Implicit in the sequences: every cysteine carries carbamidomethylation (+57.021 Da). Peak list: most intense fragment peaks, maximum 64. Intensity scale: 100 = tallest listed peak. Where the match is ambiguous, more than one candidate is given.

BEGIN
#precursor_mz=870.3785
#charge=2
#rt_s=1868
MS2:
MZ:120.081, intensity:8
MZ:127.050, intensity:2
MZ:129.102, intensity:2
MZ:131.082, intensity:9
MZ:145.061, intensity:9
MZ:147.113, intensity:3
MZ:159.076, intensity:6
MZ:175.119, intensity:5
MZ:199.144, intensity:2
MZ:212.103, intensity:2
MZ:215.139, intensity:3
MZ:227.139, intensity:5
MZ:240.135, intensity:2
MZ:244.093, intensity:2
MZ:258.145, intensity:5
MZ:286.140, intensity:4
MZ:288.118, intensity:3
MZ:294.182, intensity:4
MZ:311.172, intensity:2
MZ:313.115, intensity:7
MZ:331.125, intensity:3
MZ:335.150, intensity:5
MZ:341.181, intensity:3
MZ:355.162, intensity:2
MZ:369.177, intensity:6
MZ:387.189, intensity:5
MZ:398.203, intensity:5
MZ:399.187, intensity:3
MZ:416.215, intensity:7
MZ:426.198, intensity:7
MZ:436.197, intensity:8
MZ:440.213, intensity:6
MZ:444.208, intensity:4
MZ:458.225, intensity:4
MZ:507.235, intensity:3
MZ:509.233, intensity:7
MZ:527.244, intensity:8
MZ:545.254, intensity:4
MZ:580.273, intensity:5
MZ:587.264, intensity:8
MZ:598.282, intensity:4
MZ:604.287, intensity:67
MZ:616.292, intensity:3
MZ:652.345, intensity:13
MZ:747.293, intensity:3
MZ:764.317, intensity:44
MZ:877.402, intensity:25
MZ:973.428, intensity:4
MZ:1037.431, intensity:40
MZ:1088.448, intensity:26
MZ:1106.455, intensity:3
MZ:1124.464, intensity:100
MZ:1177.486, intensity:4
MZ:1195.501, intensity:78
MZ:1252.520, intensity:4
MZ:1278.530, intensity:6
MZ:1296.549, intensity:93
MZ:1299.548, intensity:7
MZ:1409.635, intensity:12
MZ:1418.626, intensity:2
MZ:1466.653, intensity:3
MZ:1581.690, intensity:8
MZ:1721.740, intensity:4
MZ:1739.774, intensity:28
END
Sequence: SADGLTASCLCPATCR
P(correct): 0.99
Other possibilities: none
Formula: C67H114N22O26S3
Monoisotopic mass: 1738.7437 Da
Error: -0.7 ppm
Matched intensity: 77%
Cleavages seen: 14 of 15
Stretches of unproven order: S1-A2
Annotation: a2 at 131.08; b2 at 159.08; y1 at 175.12; internal-LT at 215.14; internal-ADG at 244.09; internal-DGL at 286.14; b4-H2O at 313.12; b4 at 331.13; y2 at 335.15; internal-DGLT at 387.19; a5 at 416.22; b5-H2O at 426.20; y3 at 436.20; b5 at 444.21; y4 at 507.24; b6-H2O at 527.24; b6 at 545.25; y5-NH3 at 587.26; b7-H2O at 598.28; y5 at 604.29; b7 at 616.29; y6-NH3 at 747.29; y6 at 764.32; y7 at 877.40; y8 at 1037.43; y9-H2O at 1106.46; y9 at 1124.46; y10-H2O at 1177.49; y10 at 1195.50; y11-H2O at 1278.53; y11 at 1296.55; y12 at 1409.64; y13 at 1466.65; y14 at 1581.69

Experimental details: Species sampled: Homo sapiens. Recorded for this sample: material: laser-microdissected glomeruli (FFPE kidney biopsy). The peptides result from digestion with trypsin.